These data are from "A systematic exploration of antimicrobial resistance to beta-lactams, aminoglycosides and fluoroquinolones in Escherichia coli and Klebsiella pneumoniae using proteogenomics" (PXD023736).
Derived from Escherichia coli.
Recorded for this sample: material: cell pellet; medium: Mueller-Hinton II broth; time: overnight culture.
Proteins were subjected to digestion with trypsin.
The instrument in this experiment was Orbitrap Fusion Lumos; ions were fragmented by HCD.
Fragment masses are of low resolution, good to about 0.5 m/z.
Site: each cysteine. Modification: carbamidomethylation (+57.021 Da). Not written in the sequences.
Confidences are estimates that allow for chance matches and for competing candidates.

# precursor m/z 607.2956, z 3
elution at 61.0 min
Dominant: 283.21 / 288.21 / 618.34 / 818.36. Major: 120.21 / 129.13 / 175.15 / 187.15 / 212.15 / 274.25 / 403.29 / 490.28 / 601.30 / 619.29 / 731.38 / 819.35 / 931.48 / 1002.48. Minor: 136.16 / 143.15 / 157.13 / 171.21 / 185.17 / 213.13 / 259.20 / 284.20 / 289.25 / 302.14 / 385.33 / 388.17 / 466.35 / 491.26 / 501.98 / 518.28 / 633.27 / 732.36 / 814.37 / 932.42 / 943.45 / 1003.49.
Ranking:
  LGIGEDVEEM[Oxidation]LQSDLR | very high, 99%
Monoisotopic mass: 1818.8669 Da | Error: -1.1 ppm | Share of listed intensity explained: 42% | Bond coverage: 7 of 15 | Protein match: Bacterioferritin (Z4695, A0A9Q6Z9Z5) | Protein positions: 77-92 | Organism: Escherichia coli | Observed mass: 1818.865 Da | Order taken from the database: L1-G2, I3-M10
Peak annotations: 143.15 [a2], 157.13 [y1-H2O], 171.21 [b2], 175.15 [y1], 288.21 [y2], 385.33 [y3-H2O], 403.29 [y3], 490.28 [y4], 491.26 [y4 iso1], 618.34 [y5], 619.29 [y5 iso1], 731.38 [y6], 732.36 [y6 iso1], 814.37 [b15-H2O(2+)]